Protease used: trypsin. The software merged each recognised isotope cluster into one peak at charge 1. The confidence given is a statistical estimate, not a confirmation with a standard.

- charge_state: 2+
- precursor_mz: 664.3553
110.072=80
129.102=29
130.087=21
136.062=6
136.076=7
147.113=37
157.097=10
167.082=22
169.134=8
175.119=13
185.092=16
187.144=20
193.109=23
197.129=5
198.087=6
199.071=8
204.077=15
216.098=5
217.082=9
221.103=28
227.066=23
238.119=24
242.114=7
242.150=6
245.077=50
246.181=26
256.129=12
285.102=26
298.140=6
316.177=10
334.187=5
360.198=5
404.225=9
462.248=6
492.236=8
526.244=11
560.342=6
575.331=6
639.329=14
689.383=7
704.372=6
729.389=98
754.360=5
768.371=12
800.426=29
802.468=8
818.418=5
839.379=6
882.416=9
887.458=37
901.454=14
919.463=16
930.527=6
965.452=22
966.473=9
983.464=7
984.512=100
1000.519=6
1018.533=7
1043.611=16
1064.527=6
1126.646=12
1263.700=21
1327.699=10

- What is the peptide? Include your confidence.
  HM(ox)LQIENTVVK
Reliability: very high, 99%

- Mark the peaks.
  147.113 = y1; 246.181 = y2; 560.342 = y5; 689.383 = y6; 802.468 = y7; 930.527 = y8; 1043.611 = y9; 285.102 = b2; 526.244 = b4; 639.329 = b5; 768.371 = b6; 882.416 = b7; 983.464 = b8; 492.236 = b8^2; 129.102 = y1-H2O; 130.087 = y1-NH3; 1126.646 = y10-CH4SO; 221.103 = b2-CH4SO; 334.187 = b3-CH4SO; 462.248 = b4-CH4SO; 575.331 = b5-CH4SO; 704.372 = b6-CH4SO; 818.418 = b7-CH4SO; 919.463 = b8-CH4SO; 965.452 = b8-H2O; 1018.533 = b9-CH4SO; 1064.527 = b9-H2O; 1327.699 = p; 110.072 = imm H

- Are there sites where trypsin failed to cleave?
  None.

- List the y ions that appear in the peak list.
  y1, y2, y5, y6, y7, y8 and y9.

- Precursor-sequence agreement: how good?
  Compared with the calculated m/z (664.3556), the error amounts to -0.4 ppm.

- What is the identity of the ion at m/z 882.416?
  The peak at m/z 882.416 is assigned to b7, which represents the first 7 residues (HMLQIEN), charge 1+.